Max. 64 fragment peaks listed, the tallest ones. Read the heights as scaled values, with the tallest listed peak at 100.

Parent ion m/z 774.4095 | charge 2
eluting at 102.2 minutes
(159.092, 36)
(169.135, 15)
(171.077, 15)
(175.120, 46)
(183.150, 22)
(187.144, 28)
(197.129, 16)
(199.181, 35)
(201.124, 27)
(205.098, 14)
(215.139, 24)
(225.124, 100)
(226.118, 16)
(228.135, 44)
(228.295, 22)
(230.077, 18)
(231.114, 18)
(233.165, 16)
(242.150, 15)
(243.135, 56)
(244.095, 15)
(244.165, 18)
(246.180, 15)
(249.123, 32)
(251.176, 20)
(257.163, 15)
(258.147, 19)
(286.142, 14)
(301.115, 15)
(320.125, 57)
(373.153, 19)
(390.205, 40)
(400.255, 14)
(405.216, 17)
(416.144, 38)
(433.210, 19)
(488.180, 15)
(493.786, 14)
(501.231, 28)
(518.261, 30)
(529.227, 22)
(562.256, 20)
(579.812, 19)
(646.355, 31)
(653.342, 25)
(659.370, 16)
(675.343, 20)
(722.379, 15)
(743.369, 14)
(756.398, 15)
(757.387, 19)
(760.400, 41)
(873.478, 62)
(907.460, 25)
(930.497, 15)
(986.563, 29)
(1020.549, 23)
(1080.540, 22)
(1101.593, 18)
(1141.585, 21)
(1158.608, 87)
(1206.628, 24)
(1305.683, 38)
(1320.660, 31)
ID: [+42.0106]-SIFGDILNKNEQK
Confidence in the match: near certain
Modifications: acetylation on the N-terminus
Molecular formula: C68H110N18O23
Theoretical neutral mass: 1546.7991 Da
Precursor mass error: +3.4 ppm
Share of listed intensity explained: 54%
Cleavages seen: 8 of 12
Species: Bombyx mori
Measured neutral mass: 1546.804 Da
Order not fixed by the main ion series: S1-I2, N10-K13
Assignments: 518.261 -> y4+, 646.355 -> y5+, 760.400 -> y6+, 873.478 -> y7+, 986.563 -> y8+, 493.786 -> y8++, 1101.593 -> y9+, 1158.608 -> y10+, 579.812 -> y10++, 1305.683 -> y11+, 653.342 -> y11++, 243.135 -> b2+, 390.205 -> b3+, 562.256 -> b5+, 675.343 -> b6+, 257.163 -> y2-H2O+, 258.147 -> y2-NH3+, 501.231 -> y4-NH3+, 743.369 -> y6-NH3+, 1141.585 -> y10-NH3+, 225.124 -> b2-H2O+, 215.139 -> a2+, 205.098 -> int(FG), 228.135 -> int(LN), 244.095 -> int(NE), 286.142 -> int(GDI), 320.125 -> int(FGD), 433.210 -> int(IFGD)

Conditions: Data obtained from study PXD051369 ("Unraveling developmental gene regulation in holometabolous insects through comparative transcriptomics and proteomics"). In terms of species, the sample is from Bombyx mori. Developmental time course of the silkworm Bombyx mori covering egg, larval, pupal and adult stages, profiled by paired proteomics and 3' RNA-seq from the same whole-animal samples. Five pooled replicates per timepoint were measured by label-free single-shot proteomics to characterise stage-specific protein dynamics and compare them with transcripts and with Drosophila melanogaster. Recorded for this sample: material: whole animal; time: pupa, day 3 post-pupation; stage: pupa. The protease here was trypsin. Fragmentation was carried out by HCD, with Orbitrap Exploris 480 as the instrument.